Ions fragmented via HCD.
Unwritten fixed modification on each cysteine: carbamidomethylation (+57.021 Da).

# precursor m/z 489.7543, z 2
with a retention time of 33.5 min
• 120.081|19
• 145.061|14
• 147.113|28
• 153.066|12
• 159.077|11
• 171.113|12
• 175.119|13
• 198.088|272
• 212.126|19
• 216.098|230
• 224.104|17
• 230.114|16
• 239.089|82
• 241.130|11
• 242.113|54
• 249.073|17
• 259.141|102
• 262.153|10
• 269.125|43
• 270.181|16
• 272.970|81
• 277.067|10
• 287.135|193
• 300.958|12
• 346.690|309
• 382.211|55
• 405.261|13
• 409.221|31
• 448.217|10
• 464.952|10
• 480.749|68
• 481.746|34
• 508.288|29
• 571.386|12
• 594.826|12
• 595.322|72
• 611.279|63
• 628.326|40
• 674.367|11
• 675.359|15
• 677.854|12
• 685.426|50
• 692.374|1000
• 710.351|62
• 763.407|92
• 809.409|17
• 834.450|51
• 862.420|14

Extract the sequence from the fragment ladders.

Precursor neutral mass is 977.494 Da (m/z 489.7543, charge state 2+).

y series read C-terminus first; origin at water plus a proton (19.018):
y1 175.119: +156.101 = R
y2 262.153: +87.034 = S
y3 409.221: +147.068 = F
y4 508.288: +99.067 = V
y5 595.322: +87.034 = S
y6 692.374: +97.052 = P
y7 763.407: +71.033 = A
y8 834.450: +71.043 = A
Last y ion to MH+: 144.05 = a gap, perhaps G + S

b series, N-terminal residue first, counted from a proton (1.007):
b2 145.061: +144.054 = a gap, perhaps G + S
b3 216.098: +71.037 = A
b4 287.135: +71.037 = A

Partial sequence: <144.054>AAPSVFSR.

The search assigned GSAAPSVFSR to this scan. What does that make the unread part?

- GS: calculated 144.053, observed 144.054
Peptide mass: 977.493 Da (calculated).

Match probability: 0.99
Matched peaks: y1 +R (175.119), y2 +S (262.153), y3 +F (409.221), y4 +V (508.288), y5 +S (595.322), y6 +P (692.374), y6 2+ (346.690), y7 +A (763.407), y7 2+ (382.211), y8 +A (834.450), b2 +GS (145.061), b3 +A (216.098), b4 +A (287.135), y6-H2O (674.367), b3-H2O (198.088), b4-H2O (269.125), a4 (259.141), precursor-H2O 2+ (480.749), SA internal (159.077), SAA internal (230.114), immonium F (120.081)